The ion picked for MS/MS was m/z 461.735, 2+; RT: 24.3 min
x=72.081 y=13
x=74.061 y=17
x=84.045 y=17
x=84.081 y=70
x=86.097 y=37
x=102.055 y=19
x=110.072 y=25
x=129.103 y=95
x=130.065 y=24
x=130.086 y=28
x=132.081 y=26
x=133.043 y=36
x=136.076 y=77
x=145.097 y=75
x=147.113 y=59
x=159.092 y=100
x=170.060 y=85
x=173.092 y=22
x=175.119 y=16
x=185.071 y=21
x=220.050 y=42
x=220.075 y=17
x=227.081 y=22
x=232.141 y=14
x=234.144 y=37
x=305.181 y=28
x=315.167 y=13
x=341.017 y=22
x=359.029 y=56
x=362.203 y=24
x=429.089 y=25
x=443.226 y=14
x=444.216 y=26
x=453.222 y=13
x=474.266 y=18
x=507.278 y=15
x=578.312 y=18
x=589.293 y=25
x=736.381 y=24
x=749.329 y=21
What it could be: {"WGTATTSAK": "99%"}
Elemental formula: C40H63N11O14
Calculated mass: 921.4556 Da
Intensity explained: 35%
Backbone bonds with an ion: 5 of 8
Measured neutral mass: 921.455 Da
What each peak is:
y1 147.11
y3 305.18
y5 507.28
y6 578.31
y8 736.38
y1-H2O 129.10
y1-NH3 130.09
parent-NH3^2 453.22
immonium T 74.06
immonium K-NH3 84.08
immonium W 159.09

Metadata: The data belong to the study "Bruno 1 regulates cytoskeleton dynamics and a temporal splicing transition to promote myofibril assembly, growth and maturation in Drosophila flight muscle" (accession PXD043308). Biological source: Drosophila melanogaster. Conditions of this sample: material: flight muscle. Digestion of the proteins employed trypsin. Spectra were acquired by HCD fragmentation; the instrument was Q Exactive HF.